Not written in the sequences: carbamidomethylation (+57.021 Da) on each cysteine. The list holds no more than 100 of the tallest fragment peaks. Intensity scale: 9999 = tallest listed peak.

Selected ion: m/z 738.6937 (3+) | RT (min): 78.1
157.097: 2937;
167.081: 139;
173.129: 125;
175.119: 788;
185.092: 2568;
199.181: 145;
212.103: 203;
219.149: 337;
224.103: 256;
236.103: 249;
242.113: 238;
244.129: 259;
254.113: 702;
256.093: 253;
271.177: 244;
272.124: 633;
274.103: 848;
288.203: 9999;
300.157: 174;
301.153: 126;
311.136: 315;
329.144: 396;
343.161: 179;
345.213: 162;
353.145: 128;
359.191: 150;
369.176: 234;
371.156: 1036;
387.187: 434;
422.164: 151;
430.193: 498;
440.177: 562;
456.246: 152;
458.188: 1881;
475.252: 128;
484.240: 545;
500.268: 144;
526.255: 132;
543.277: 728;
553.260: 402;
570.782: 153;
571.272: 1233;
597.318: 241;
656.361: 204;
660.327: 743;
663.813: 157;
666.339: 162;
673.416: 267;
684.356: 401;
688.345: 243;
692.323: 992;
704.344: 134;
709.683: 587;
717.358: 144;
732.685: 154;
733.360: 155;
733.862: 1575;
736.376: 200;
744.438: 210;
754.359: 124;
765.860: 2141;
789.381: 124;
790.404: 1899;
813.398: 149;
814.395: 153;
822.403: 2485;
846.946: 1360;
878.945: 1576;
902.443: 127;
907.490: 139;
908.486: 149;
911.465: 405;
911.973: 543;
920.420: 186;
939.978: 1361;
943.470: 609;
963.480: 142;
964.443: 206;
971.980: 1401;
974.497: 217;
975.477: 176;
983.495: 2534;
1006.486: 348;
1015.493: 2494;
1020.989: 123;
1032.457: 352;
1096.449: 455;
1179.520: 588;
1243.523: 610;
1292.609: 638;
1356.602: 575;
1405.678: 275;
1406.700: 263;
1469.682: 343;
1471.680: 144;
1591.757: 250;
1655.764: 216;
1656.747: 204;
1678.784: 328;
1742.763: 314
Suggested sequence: SPSGEIIFGGETM[Oxidation]RFWDLR
Assignment confidence: 0.99
Modified residues: oxidation on M13 | Intensity explained: 82% | Bond coverage: 13 of 18 | Order not fixed by the main ion series: G10-E11, T12-R14, F15-D17
Marked peaks:
288.203	y2
157.097	a2
185.092	b2
983.495	y17-64^2
1015.493	y17^2
822.403	y13^2
765.860	y12^2
790.404	y13-64^2
458.188	b5
878.945	y14^2
733.862	y12-64^2
971.980	y16^2
939.978	y16-64^2
846.946	y14-64^2
571.272	b6
371.156	internal PSGE
692.323	y11^2
274.103	internal SGE
175.119	y1
660.327	y11-64^2
543.277	a6
254.113	b3-18
272.124	b3
943.470	y15^2
709.683	y18^3
440.177	b5-18
484.240	internal PSGEI
911.973	y15-64^2 13C
430.193	a5
387.187	internal SGEI
911.465	y15-64^2
553.260	b6-18
684.356	b7
329.144	b4
1006.486	y17-18^2
311.136	b4-18
244.129	a3
224.103	internal PSG-18
256.093	internal SGE-18
271.177	y2-17
242.113	internal PSG
656.361	a7
736.376	y5
300.157	internal GEI
663.813	y10^2
732.685	precursor-18^3
570.782	y8^2
717.358	precursor-64^3
167.081	b2-18

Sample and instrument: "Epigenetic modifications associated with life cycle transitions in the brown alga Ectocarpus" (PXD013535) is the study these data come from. Sample organism: Ectocarpus siliculosus. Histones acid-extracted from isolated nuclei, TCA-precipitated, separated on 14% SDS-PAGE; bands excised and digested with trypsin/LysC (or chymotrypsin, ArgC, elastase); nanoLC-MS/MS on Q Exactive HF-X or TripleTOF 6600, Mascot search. Recorded for this sample: strain: Ec32; material: histones from isolated nuclei; extract: acid-extracted histones, SDS-PAGE gel band, protease digest. Proteins were subjected to digestion with trypsin. Setup: Q Exactive HF-X, HCD.